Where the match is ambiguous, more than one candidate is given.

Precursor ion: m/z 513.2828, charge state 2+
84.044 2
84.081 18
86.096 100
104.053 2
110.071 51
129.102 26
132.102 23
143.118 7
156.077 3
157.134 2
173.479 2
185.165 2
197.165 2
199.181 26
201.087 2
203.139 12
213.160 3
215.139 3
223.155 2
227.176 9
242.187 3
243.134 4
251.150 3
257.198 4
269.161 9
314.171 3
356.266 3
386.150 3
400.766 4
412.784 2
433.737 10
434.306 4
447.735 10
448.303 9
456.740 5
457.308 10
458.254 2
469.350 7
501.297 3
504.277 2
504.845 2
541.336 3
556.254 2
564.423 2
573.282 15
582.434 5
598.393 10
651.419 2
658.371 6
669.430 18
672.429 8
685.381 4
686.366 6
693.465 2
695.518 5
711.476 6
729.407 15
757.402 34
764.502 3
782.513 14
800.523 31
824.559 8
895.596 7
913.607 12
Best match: GIMRDIAHL [99%]
Precursor error: +2.2 ppm
Explained intensity: 47%
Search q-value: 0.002
From protein: Tetratricopeptide repeat protein 14 (TTC14, Q96N46)
Species: Homo sapiens
Order taken from the database: G1-R4
What each peak is:
- y1, 132.102
- y2, 269.161
- b4, 458.254
- b5, 573.282
- b6, 686.366
- b7, 757.402
- b8^2, 447.735
- y2-H2O, 251.150
- b5-NH3, 556.254
- a2, 143.118
- a6, 658.371
- a7, 729.407
- parent-H2O^2, 504.277
- immonium L/I, 86.096
- immonium M, 104.053
- immonium H, 110.071
Probable second peptide in the scan: ILKKVLEAL, charge 2, m/z 513.85; its peaks: y2 203.139, b2 227.176, b5 582.434, y6 672.429, b6 695.518, y7 800.523, b7 824.559, b8 895.596, y8 913.607

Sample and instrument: Sampled organism(s): Homo sapiens. Prep note: protease digestion skipped. The fragmentation method was HCD, and the measurements were made on Orbitrap Fusion.